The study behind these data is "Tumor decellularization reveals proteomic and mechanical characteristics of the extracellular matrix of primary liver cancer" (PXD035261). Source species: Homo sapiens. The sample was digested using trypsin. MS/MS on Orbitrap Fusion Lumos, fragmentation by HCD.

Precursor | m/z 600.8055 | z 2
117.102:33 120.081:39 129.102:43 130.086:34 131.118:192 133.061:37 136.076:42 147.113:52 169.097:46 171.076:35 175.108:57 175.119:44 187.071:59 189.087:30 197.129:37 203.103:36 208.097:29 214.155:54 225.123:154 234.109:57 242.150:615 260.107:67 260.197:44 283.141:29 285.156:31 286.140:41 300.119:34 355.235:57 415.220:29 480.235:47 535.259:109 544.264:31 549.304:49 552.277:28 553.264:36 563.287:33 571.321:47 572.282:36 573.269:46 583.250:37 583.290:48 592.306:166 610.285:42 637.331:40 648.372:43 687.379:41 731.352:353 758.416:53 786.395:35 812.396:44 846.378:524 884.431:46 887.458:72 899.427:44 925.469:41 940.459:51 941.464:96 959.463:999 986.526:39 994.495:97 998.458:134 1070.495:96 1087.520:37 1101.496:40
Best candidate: LQLDC(cam)RPLEG
Certainty: firm, 99%
Runners-up: none close
Mods: carbamidomethylation on C5 | Formula: C50H85N15O17S | Mass error: -0.3 ppm | Explained intensity: 57% | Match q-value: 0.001 | Organism: Homo sapiens | Observed mass: 1199.596 Da | Specificity: one end was not made by the enzyme
Matched peaks:
- y8, 959.463
- b2, 242.150
- y7, 846.378
- y6, 731.352
- b2-NH3, 225.123
- y9-H2O++, 535.259
- y9-NH3, 1070.495
- y2-H2O, 187.071
- b3, 355.235
- a2, 214.155
- y5, 571.321
- y8++, 480.235
- y9, 1087.520
- b6, 786.395
- b9++, 563.287
- y9++, 544.264
- y4, 415.220